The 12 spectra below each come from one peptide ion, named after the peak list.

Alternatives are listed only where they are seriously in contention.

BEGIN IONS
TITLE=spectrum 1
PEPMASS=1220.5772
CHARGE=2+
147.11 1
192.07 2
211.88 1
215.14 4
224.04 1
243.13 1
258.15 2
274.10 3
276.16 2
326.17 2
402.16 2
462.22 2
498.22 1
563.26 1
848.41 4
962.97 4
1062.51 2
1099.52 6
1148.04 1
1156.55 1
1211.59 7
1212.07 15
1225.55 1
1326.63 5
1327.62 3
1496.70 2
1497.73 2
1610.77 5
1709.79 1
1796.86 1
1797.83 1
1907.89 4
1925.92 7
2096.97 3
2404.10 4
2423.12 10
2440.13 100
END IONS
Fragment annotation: {"147.11": "y1 +K", "276.16": "y2 +E", "462.22": "y4 +GE", "563.26": "y5 +T", "848.41": "y7 +RE", "1062.51": "y9 +VD", "1225.55": "y10 +Y", "1326.63": "y11 +T", "1496.70": "y13 +GI", "1610.77": "y14 +N", "1796.86": "y16 +SV", "962.97": "y17++ +Q", "2096.97": "y19 +GD", "1099.52": "y20++ +T", "243.13": "b2 +EI", "258.15": "y2-H2O", "1907.89": "y17-NH3", "326.17": "b3-H2O", "498.22": "b5-H2O", "215.14": "a2", "1211.59": "prec-H2O++", "1212.07": "prec-NH3++", "274.10": "int. TGD", "402.16": "int. TGDQ"}
Peptide candidates:
* EITGDQSVNGITYVDRETGEEK, almost certain, 99%
Precursor error: -0.1 ppm

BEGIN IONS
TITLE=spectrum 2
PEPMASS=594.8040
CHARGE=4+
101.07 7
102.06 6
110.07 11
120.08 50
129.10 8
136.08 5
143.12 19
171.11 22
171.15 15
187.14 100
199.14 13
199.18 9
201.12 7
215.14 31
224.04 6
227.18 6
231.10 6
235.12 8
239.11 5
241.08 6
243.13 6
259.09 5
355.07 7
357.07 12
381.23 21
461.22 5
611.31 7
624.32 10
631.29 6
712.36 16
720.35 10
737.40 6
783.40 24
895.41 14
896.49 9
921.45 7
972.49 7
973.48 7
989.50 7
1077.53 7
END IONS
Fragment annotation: {"381.23": "y3 +PHK", "611.31": "y5 +TE", "712.36": "y6 +T", "783.40": "y7 +A", "896.49": "y8 +L", "215.14": "b2 +TL", "129.10": "y1-H2O", "187.14": "a2", "199.18": "int. IL-CO", "227.18": "int. IL", "231.10": "int. TE", "235.12": "int. PH", "241.08": "int. EE-H2O", "243.13": "int. LE", "259.09": "int. EE", "102.06": "Imm-E", "110.07": "Imm-H", "120.08": "Imm-F"}
Peptide candidates:
* TLEEPPEHC[+71.0371]IFILATTEPHK, highly likely, 90%

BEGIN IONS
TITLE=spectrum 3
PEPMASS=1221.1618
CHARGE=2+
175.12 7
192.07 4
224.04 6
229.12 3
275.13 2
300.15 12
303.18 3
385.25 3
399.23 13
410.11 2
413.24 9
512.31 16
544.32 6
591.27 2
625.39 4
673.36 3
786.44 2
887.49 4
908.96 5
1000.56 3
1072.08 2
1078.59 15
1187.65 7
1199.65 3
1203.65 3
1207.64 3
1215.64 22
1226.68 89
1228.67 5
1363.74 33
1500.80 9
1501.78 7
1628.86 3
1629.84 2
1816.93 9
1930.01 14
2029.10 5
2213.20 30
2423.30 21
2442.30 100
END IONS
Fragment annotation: {"175.12": "y1 +R", "303.18": "y2 +Q", "544.32": "y4 +QI", "673.36": "y5 +E", "786.44": "y6 +L", "887.49": "y7 +T", "1000.56": "y8 +I", "1226.68": "y10 +PE", "1363.74": "y11 +H", "1500.80": "y12 +H", "1628.86": "y13 +Q", "1816.93": "y15 +ST", "908.96": "y15++", "1930.01": "y16 +I", "2029.10": "y17 +V", "2213.20": "y19 +AI", "229.12": "b2 +ID", "300.15": "b3 +A", "413.24": "b4 +I", "512.31": "b5 +V", "625.39": "b6 +I", "1078.59": "b10", "1215.64": "b11 +H", "385.25": "a4", "1187.65": "a11", "399.23": "int. DAIV"}
Peptide candidates:
* IDAIVISTQHHPEITLEQIQR, almost certain, 99%
Precursor error: +0.7 ppm

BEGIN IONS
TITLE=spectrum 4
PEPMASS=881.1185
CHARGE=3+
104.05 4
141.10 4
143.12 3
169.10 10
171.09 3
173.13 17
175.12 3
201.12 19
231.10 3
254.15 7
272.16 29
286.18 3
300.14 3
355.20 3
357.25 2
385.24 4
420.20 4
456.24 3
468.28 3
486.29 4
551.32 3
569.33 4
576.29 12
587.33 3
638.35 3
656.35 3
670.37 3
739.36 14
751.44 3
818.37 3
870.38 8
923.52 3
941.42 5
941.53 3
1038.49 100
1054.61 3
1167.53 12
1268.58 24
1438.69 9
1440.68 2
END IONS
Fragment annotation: {"175.12": "y1 +R", "420.20": "y3 +NM", "576.29": "y5 +GV", "739.36": "y6 +Y", "941.42": "y8 +AM", "1038.49": "y9 +P", "1167.53": "y10 +E", "1268.58": "y11 +T", "1438.69": "y13 +GI", "201.12": "b2 +SL", "272.16": "b3 +A", "385.24": "b4 +L", "486.29": "b5 +T", "587.33": "b6 +T", "254.15": "b3-H2O", "468.28": "b5-H2O", "569.33": "b6-H2O", "656.35": "b7-H2O", "941.53": "b10-H2O", "1054.61": "b11-H2O", "173.13": "a2", "357.25": "a4", "141.10": "int. PA-CO", "169.10": "int. PA", "231.10": "int. TE", "286.18": "int. ALT", "300.14": "int. PAM", "104.05": "Imm-M"}
Peptide candidates:
* SLALTTSITALMGITEPAMYGVNMR, almost certain, 99%
Precursor error: +0.4 ppm

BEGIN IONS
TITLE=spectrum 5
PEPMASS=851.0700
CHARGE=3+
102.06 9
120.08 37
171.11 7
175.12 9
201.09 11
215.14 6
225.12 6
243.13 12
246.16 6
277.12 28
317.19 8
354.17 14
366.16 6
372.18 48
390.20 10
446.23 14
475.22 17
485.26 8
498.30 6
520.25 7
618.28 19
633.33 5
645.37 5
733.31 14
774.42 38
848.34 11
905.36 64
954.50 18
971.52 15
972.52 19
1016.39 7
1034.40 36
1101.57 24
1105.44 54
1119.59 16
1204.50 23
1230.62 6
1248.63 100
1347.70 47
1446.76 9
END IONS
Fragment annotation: {"175.12": "y1 +R", "246.16": "y2 +A", "317.19": "y3 +A", "446.23": "y4 +E", "618.28": "y6 +GD", "733.31": "y7 +D", "848.34": "y8 +D", "905.36": "y9 +G", "1034.40": "y10 +E", "1105.44": "y11 +A", "1204.50": "y12 +V", "498.30": "b4", "645.37": "b5 +F", "774.42": "b6 +E", "972.52": "b8 +PT", "1119.59": "b9 +F", "1248.63": "b10 +E", "1347.70": "b11 +V", "1446.76": "b12 +V", "1016.39": "y10-H2O", "954.50": "b8-H2O", "1101.57": "b9-H2O", "1230.62": "b10-H2O", "171.11": "int. VA", "201.09": "int. AE", "277.12": "int. FE", "475.22": "int. FEPT", "102.06": "Imm-E", "120.08": "Imm-F"}
Peptide candidates:
* RILDFEPTFEVVAEGDDGDEAAR, almost certain, 99%
Precursor error: +0.3 ppm

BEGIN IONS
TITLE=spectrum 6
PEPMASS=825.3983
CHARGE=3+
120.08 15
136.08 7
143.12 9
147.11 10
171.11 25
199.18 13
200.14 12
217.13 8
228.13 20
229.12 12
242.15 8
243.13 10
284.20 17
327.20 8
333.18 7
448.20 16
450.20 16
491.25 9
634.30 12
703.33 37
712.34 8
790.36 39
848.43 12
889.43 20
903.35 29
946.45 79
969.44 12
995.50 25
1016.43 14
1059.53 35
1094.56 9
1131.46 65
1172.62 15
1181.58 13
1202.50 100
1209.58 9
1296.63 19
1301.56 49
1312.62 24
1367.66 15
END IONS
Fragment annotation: {"147.11": "y1 +K", "491.25": "y4 +SQE", "703.33": "y6 +PD", "790.36": "y7 +S", "889.43": "y8 +V", "946.45": "y9 +G", "1059.53": "y10 +I", "1172.62": "y11 +I", "903.35": "b8", "1016.43": "b9 +L", "1131.46": "b10 +D", "1202.50": "b11 +A", "1301.56": "b12 +V", "143.12": "int. AV-CO", "171.11": "int. AV", "229.12": "int. LD", "243.13": "int. EL", "284.20": "int. AVI", "120.08": "Imm-F"}
Peptide candidates:
* DSHESFAELDAVIIGVSPDSQEK at M+1, highly likely, 90%

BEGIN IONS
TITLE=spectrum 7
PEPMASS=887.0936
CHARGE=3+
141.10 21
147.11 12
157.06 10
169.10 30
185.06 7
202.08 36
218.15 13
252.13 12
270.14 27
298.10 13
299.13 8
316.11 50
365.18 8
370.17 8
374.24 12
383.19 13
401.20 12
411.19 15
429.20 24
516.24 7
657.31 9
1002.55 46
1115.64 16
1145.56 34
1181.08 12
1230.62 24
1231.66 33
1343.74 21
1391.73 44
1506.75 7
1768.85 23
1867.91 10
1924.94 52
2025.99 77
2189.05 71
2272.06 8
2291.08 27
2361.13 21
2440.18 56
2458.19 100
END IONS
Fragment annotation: {"147.11": "y1 +K", "218.15": "y2 +A", "1391.73": "y12", "1506.75": "y13 +D", "1768.85": "y15 +FD", "1867.91": "y16 +V", "1924.94": "y17 +G", "2025.99": "y18 +T", "2189.05": "y19 +Y", "1145.56": "y20++ +T", "2361.13": "y21 +A", "1181.08": "y21++", "2458.19": "y22 +P", "202.08": "b2 +SN", "299.13": "b3 +P", "370.17": "b4 +A", "2440.18": "y22-H2O", "185.06": "b2-NH3", "141.10": "int. PA-CO", "169.10": "int. PA", "252.13": "int. PAT-H2O", "270.14": "int. PAT"}
Peptide candidates:
* SNPATYTGVFDDIRDVFAQTNEAK, almost certain, 99%
Precursor error: +1.1 ppm

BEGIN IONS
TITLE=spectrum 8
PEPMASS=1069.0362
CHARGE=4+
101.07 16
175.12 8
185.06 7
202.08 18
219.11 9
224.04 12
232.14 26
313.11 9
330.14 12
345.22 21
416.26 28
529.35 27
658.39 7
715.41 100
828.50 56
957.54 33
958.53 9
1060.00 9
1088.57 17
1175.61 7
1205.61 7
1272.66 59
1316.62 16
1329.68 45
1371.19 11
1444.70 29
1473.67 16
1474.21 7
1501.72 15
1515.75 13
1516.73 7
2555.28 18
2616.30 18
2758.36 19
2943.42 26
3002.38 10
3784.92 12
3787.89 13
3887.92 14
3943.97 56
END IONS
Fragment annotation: {"175.12": "y1 +R", "232.14": "y2 +G", "345.22": "y3 +L", "416.26": "y4 +A", "529.35": "y5 +L", "658.39": "y6 +E", "715.41": "y7 +G", "828.50": "y8 +L", "957.54": "y9 +E", "1088.57": "y10 +M", "1175.61": "y11 +S", "1272.66": "y12 +P", "1329.68": "y13 +G", "1444.70": "y14 +D", "1515.75": "y15 +A", "2555.28": "y25", "1371.19": "y27++ +SV", "3943.97": "y37", "202.08": "b2 +SN", "330.14": "b3 +Q", "1060.00": "b19++", "2758.36": "b25", "185.06": "b2-NH3", "313.11": "b3-NH3", "101.07": "Imm-Q"}
Peptide candidates:
* SNQGTC[+71.0371]YNQRPIVSVGDEVVKGEILADGPSMELGELALGR, highly likely, 90%

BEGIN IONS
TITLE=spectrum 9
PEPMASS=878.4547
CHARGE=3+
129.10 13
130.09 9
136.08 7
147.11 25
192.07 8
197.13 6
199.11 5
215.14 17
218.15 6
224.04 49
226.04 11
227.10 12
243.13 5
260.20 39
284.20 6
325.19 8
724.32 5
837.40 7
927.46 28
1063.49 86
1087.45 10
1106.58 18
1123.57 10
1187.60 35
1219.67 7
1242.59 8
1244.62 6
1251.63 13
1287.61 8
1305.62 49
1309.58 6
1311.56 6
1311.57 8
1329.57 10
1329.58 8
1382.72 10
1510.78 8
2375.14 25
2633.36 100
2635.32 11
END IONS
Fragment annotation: {"147.11": "y1 +K", "260.20": "y2 +I", "1106.58": "y9", "1219.67": "y10 +I", "1382.72": "y11 +Y", "1510.78": "y12 +Q", "927.46": "b8", "1123.57": "b10 +PV", "1251.63": "b11 +Q", "1187.60": "b20++", "129.10": "y1-H2O", "130.09": "y1-NH3", "2633.36": "prec", "325.19": "int. PVQ", "136.08": "Imm-Y"}
Peptide candidates:
* LRLDENGEPVQYISEYRPVDIK, highly likely, 90%
Precursor error: -2.8 ppm

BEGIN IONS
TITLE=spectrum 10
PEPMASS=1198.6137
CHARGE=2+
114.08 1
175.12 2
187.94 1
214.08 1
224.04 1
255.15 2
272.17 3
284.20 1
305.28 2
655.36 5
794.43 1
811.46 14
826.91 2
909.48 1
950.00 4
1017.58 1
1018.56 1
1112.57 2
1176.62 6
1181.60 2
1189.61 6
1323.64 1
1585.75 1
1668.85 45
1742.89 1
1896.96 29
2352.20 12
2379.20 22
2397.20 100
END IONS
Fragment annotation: {"175.12": "y1 +R", "272.17": "y2 +P", "655.36": "y6", "811.46": "y7 +R", "1112.57": "y9 +WD", "1668.85": "y14", "1896.96": "y16 +LD", "284.20": "b3 +GII", "1585.75": "b14", "255.15": "y2-NH3", "794.43": "y7-NH3", "1323.64": "y11-NH3", "1189.61": "prec-H2O++"}
Peptide candidates:
* GIITDLDNTLVEWDRPNATPR, highly likely, 90%
Precursor error: -0.1 ppm

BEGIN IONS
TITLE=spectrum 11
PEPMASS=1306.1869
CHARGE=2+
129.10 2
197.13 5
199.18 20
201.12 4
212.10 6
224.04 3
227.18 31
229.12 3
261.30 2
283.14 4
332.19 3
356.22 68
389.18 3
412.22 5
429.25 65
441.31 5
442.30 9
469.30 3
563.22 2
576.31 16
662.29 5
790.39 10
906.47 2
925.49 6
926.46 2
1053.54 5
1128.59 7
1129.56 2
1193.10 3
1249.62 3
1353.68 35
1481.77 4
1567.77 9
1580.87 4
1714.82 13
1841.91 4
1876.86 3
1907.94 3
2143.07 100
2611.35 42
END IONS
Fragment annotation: {"332.19": "y3 +NAK", "429.25": "y4 +P", "576.31": "y5 +F", "1353.68": "y12", "1481.77": "y13 +K", "1580.87": "y14 +V", "1841.91": "y16 +SC[+71.0371]", "2143.07": "y19 +PGF", "1128.59": "y20++ +I", "1193.10": "y21++ +E", "1249.62": "y22++ +I", "227.18": "b2 +LI", "356.22": "b3 +E", "469.30": "b4 +I", "129.10": "y1-H2O", "201.12": "y2-NH3", "412.22": "y4-NH3", "1053.54": "y9-NH3", "199.18": "a2", "441.31": "a4", "2611.35": "prec", "212.10": "int. PN", "283.14": "int. PNA", "389.18": "int. PGFS", "662.29": "int. PGFSC[+71.0371]V"}
Peptide candidates:
* LIEIPGFSC[+71.0371]VKPEGAFYLFPNAK, highly likely, 90%

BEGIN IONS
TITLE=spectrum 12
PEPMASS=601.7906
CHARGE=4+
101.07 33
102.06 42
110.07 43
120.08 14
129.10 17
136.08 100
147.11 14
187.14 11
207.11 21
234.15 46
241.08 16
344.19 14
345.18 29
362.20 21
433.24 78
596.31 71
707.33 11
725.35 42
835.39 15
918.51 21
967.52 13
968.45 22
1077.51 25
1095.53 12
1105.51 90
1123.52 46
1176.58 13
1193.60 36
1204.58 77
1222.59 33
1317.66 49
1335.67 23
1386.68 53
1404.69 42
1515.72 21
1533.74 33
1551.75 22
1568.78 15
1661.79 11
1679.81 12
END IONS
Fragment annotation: {"147.11": "y1 +K", "234.15": "y2 +S", "362.20": "y3 +Q", "433.24": "y4 +A", "596.31": "y5 +Y", "725.35": "y6 +E", "1123.52": "b10", "1222.59": "b11 +V", "1335.67": "b12 +L", "1551.75": "b14 +SE", "1679.81": "b15 +Q", "129.10": "y1-H2O", "344.19": "y3-H2O", "345.18": "y3-NH3", "707.33": "y6-H2O", "835.39": "y7-H2O", "1515.72": "y13-H2O", "968.45": "b9-H2O", "1105.51": "b10-H2O", "1204.58": "b11-H2O", "1317.66": "b12-H2O", "1404.69": "b13-H2O", "1661.79": "b15-H2O", "102.06": "a1", "1095.53": "a10", "101.07": "Imm-Q", "110.07": "Imm-H", "120.08": "Imm-F", "136.08": "Imm-Y"}
Peptide candidates:
* EGISHSFIDHVLSEQEYAQSK, almost certain, 99%
Precursor error: -0.4 ppm

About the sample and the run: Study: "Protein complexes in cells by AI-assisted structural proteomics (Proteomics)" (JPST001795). Organism: Bacillus subtilis subsp. subtilis str. 168. In-cell crosslinking mass spectrometry (DSSO crosslinker) and co-fractionation mass spectrometry were combined to identify protein–protein interactions in Bacillus subtilis 168. The interactions were then modelled with AlphaFold-Multimer. A whole-cell label-free proteome of untreated cells was used to estimate protein abundance. Digested with trypsin. Instrument: Q Exactive.